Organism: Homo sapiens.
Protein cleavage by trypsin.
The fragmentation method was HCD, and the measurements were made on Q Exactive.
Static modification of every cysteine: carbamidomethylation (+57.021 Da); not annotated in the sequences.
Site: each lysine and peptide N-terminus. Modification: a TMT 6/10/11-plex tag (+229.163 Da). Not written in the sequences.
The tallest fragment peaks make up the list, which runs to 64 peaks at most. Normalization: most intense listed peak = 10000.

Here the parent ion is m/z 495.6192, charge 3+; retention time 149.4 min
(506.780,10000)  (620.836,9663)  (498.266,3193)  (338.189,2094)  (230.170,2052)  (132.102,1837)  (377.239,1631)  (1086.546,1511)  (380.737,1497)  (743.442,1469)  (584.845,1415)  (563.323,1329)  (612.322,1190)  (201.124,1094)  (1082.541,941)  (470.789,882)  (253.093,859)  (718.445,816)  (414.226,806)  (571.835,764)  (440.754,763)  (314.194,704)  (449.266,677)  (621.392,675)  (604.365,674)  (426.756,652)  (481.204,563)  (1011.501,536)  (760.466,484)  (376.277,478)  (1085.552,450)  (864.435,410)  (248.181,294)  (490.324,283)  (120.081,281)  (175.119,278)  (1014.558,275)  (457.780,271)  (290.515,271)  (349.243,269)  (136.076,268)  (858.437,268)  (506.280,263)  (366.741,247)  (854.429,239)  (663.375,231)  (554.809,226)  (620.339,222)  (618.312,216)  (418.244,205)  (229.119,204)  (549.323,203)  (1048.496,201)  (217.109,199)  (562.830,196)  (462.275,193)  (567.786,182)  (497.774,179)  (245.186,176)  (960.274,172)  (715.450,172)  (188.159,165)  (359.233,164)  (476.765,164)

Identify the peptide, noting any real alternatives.
#1 FLNRHDLDLI: 0.99

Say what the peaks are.
506.78 b6++ | 620.84 b8++ | 498.27 y8++ | 230.17 whole tag | 132.10 y1+ | 377.24 b1+ | 380.74 b4++ | 743.44 b4-NH3+ | 563.32 b7++ | 612.32 b8-NH3++ | 201.12 DL-CO internal | 253.09 HD internal | 440.75 b5-NH3++ | 449.27 b5++ | 604.37 b3+ | 481.20 HDLD internal | 760.47 b4+ | 490.32 b2+ | 120.08 imm F | 349.24 a1+ | 554.81 y9++ | 229.12 DL internal | 497.77 b6-H2O++ | 245.19 y2+

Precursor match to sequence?
Taking 495.6189 as the calculated m/z, the error equals +0.5 ppm.

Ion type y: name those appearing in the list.
y1, y2, y8 and y9.

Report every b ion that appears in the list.
b1, b2, b3, b4, b5, b6, b7 and b8.